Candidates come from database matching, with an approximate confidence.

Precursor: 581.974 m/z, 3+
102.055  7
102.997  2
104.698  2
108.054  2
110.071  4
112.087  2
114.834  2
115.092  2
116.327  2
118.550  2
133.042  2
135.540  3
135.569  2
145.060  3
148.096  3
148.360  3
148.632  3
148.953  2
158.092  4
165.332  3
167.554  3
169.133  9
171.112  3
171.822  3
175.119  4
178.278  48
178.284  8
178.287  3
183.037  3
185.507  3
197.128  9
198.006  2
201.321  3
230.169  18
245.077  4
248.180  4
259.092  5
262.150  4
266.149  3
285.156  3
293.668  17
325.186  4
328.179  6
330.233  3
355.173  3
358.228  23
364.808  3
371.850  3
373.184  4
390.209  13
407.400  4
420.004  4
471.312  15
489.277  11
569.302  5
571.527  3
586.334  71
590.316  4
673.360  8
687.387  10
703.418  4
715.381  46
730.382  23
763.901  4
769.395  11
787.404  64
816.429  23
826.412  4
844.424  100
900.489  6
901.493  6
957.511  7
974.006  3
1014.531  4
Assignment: (+229.16)-QLDEELGGSPVQSR, probability 0.99
Molecular formula: C70[13C]4H123N20[15N]O27
Share of listed intensity explained: 78%
Cleavages seen: 13 of 13
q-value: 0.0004
Source protein: Gelsolin (GSN, A0A8I3P0N3)
Residues: 601-614
Observed mass: 1742.900 Da
Peaks accounted for: 175.119 -> y1 +R, 262.150 -> y2 +S, 390.209 -> y3 +Q, 489.277 -> y4 +V, 293.668 -> y5++ +P, 673.360 -> y6 +S, 730.382 -> y7 +G, 787.404 -> y8 +G, 900.489 -> y9 +L, 358.228 -> b1 +(+229.16)-Q, 471.312 -> b2 +L, 586.334 -> b3 +D, 715.381 -> b4 +E, 844.424 -> b5 +E, 957.511 -> b6 +L, 1014.531 -> b7 +G, 158.092 -> y1-NH3, 373.184 -> y3-NH3, 569.302 -> y5-NH3, 285.156 -> y5-NH3++, 328.179 -> y6-H2O++, 769.395 -> y8-H2O, 826.412 -> b5-H2O, 330.233 -> a1, 687.387 -> a4, 816.429 -> a5, 145.060 -> GS internal, 169.133 -> PV-CO internal, 171.112 -> LG internal, 197.128 -> PV internal, 245.077 -> DE internal, 259.092 -> EE internal, 325.186 -> PVQ internal, 102.055 -> immonium E, 112.087 -> immonium R-NH3, 230.169 -> cleaved tag, 901.493 -> y9 isotope

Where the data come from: Organisms in this study: Canis lupus familiaris and Angiostrongylus vasorum. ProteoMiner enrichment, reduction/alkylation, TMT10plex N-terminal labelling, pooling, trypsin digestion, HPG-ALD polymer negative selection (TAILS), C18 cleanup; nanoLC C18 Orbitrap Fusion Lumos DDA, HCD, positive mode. Enzyme: trypsin. Spectra were acquired by HCD fragmentation; the instrument was Orbitrap Fusion Lumos.